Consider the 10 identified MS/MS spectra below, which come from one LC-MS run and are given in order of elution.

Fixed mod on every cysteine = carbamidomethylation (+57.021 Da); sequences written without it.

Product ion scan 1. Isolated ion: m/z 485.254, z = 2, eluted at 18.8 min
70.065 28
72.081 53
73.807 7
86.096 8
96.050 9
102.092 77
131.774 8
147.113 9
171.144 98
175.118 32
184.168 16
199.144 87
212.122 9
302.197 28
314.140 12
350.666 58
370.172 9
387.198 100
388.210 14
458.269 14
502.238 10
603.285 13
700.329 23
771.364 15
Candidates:
- VVAPTDPDR | confident
Modified residues: none
Elemental formula: C41H68N12O15
Protein: DNA-directed RNA polymerase subunit beta (rpoB, Q04IK6)
Identified fragments:
70.065: immonium P
72.081: immonium V
175.118: y1
199.144: b2
350.666: y6++
370.172: y3-NH3
387.198: y3
700.329: y6
771.364: y7

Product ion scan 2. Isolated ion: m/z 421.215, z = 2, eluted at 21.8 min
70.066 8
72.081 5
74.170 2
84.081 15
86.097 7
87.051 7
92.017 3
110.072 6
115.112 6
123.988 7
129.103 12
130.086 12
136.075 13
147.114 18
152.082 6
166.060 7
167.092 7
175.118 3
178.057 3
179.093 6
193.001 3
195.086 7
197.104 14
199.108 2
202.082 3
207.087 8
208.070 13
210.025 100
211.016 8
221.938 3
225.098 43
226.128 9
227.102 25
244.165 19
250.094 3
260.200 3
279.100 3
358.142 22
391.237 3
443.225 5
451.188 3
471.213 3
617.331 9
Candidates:
- SHPEMIK | fairly confident
Modified residues: none
Elemental formula: C36H60N10O11S
Protein: Transcription termination/antitermination protein NusA (nusA, A0A0H2ZL13)
Identified fragments:
70.066: immonium P
84.081: immonium K-NH3
86.097: immonium L/I
110.072: immonium H
129.103: y1-H2O
130.086: y1-NH3
147.114: y1
197.104: a2
207.087: b2-H2O
225.098: b2
260.200: y2
358.142: PEM internal
391.237: y3
451.188: b4
617.331: y5

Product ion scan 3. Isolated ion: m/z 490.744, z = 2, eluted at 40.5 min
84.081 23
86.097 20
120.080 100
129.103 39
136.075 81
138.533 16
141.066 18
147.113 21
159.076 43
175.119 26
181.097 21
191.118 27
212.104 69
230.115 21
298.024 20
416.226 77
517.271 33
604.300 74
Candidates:
- ASAFSTPSGR | confident
Modified residues: none
Elemental formula: C41H65N13O15
Protein: Membrane protein insertase YidC 1 (yidC1, Q8DNE1)
Identified fragments:
120.080: immonium F
141.066: b2-H2O
159.076: b2
175.119: y1
212.104: b3-H2O
230.115: b3
416.226: y4
517.271: y5
604.300: y6

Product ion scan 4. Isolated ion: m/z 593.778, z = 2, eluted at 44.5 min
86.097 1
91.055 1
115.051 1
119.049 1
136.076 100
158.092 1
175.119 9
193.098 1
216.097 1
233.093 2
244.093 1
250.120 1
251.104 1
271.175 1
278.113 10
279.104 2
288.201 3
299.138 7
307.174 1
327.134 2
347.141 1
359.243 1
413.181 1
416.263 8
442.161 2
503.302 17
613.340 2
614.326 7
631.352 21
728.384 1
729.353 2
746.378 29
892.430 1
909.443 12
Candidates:
- GGYYDQSGALR | confident
Modified residues: none
Elemental formula: C51H75N15O18
Protein: Glucose-6-phosphate 1-dehydrogenase (zwf, O54537)
Identified fragments:
86.097: immonium L/I
115.051: b2
136.076: immonium Y
158.092: y1-NH3
175.119: y1
216.097: QS internal
244.093: DQ internal
250.120: a3
271.175: y2-NH3
278.113: b3
288.201: y2
299.138: YY-CO internal
307.174: y6-H2O++
327.134: YY internal
359.243: y3
416.263: y4
442.161: YYD internal
613.340: y6-H2O
614.326: y6-NH3
631.352: y6
729.353: y7-NH3
746.378: y7
909.443: y8

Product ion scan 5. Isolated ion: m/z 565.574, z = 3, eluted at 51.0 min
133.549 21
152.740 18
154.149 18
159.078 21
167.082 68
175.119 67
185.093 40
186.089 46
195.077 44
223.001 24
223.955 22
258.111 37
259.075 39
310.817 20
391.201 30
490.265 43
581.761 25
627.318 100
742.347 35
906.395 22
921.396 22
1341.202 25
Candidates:
- EM(+15.99)GQAADAYDHVTDR | fairly confident
Modified residues: oxidation on M2
Elemental formula: C68H103N21O28S
Protein: dTDP-glucose 4,6-dehydratase (cps2N, Q04MA3)
Identified fragments:
175.119: y1
186.089: GQ internal
258.111: AAD internal
259.075: b2-H2O
391.201: y3
490.265: y4
581.761: y10++
627.318: y5
742.347: y6

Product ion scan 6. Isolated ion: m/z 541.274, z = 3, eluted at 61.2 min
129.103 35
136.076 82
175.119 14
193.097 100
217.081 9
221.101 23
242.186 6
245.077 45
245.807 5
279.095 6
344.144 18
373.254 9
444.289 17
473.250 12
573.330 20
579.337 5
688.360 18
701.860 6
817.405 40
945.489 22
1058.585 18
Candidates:
- GYDEVLKEDEAVVR | confident
Modified residues: none
Elemental formula: C70H112N18O26
Protein: Endolytic murein transglycosylase (mltG, A0A0H2ZLQ1)
Identified fragments:
136.076: immonium Y
175.119: y1
193.097: a2
217.081: DE-CO internal
242.186: LK internal
245.077: DE internal
279.095: YD internal
344.144: DEV internal
373.254: y3
444.289: y4
473.250: y8++
573.330: y5
579.337: y10++
688.360: y6
817.405: y7
945.489: y8
1058.585: y9

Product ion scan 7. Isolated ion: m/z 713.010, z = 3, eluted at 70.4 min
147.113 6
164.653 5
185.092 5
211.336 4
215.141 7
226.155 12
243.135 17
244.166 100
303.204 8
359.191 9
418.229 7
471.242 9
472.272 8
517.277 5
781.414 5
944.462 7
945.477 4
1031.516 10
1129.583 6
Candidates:
- ITDNMTGIYPSYYTVDGVK | fairly confident
Modified residues: none
Elemental formula: C96H145N21O32S
Protein: Aminopeptidase (pepN, A0A0H2ZN13)
Identified fragments:
147.113: y1
215.141: b2
303.204: y3
418.229: y4
781.414: y7
944.462: y8
1031.516: y9

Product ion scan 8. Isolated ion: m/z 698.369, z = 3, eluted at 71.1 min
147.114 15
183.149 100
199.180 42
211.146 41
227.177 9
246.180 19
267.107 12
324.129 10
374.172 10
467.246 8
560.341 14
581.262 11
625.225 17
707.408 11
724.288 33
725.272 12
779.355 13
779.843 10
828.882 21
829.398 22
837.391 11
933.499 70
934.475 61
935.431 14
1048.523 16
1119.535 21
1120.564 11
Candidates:
- LIPIVGDEHADPEFGTGVVK | fairly confident
Modified residues: none
Elemental formula: C95H149N23O30
Protein: Valine--tRNA ligase (valS, Q8DQU7)
Identified fragments:
147.114: y1
199.180: a2
227.177: b2
246.180: y2
324.129: HAD internal
374.172: PEF internal
467.246: y9++
560.341: y6
707.408: y7
779.355: y15++
828.882: y16++
837.391: b16-H2O++
933.499: y9
1048.523: y10

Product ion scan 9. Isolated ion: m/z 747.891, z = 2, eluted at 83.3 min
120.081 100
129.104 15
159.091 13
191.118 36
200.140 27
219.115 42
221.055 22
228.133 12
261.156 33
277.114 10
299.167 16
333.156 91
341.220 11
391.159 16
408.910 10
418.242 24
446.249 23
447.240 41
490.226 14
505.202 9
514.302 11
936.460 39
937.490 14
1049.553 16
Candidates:
- FANLIFENVWNK | confident
Modified residues: none
Elemental formula: C72H103N17O18
Protein: Glucose-6-phosphate 1-dehydrogenase (zwf, O54537)
Identified fragments:
120.081: immonium F
129.104: y1-H2O
159.091: immonium W
191.118: a2
200.140: NL-CO internal
219.115: b2
228.133: NL internal
261.156: y2
333.156: b3
341.220: NLI internal
446.249: b4
447.240: y3
936.460: y7
1049.553: y8

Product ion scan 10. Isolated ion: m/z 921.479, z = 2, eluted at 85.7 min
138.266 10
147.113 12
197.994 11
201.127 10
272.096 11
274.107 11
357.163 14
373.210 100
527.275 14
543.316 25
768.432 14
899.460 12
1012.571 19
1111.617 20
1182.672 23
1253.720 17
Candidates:
- ADSDSLAAVIDQLGLPEK | fairly confident
Modified residues: none
Elemental formula: C79H132N20O30
Protein: D-alanine--D-alanyl carrier protein ligase (dltA, Q04HZ7)
Identified fragments:
147.113: y1
274.107: b3
373.210: y3
543.316: y5
1012.571: y9
1182.672: y11
1253.720: y12

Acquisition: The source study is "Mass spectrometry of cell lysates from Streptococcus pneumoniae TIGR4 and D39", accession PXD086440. Organisms in this study: Streptococcus pneumoniae TIGR4 and Streptococcus pneumoniae D39. Recorded for this sample: strain: D39; genotype: wild type; material: cell lysate; extract: size-exclusion fractions 4-5, >10 kDa, SDS-PAGE band. Protease used: trypsin. The experiment used Q Exactive HF as its mass spectrometer.